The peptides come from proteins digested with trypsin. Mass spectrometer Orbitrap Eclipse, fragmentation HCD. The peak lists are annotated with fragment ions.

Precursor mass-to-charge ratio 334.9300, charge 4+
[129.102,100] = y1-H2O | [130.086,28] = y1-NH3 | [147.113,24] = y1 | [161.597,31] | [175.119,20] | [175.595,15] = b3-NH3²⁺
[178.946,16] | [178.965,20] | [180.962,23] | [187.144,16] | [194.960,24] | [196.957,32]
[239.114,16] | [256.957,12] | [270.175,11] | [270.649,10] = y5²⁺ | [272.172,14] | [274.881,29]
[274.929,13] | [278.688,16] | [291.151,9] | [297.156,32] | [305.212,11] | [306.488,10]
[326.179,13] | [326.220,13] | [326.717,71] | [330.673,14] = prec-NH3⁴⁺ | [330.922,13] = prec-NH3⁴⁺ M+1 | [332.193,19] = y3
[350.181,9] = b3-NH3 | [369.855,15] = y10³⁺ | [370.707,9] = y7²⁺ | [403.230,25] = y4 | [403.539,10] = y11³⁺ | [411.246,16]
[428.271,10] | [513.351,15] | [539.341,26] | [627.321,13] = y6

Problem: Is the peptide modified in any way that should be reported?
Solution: No, there is none to report.

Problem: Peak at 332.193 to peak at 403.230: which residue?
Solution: Difference 71.037, in line with alanine (A) (residue mass 71.037).

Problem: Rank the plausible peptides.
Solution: KTHETLSHAGQK - near certain

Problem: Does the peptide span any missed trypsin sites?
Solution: 1 skipped, after K1.

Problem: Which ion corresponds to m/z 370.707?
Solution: m/z 370.707 is assigned as y7²⁺, that is, the last 7 residues (LSHAGQK), charge 2+.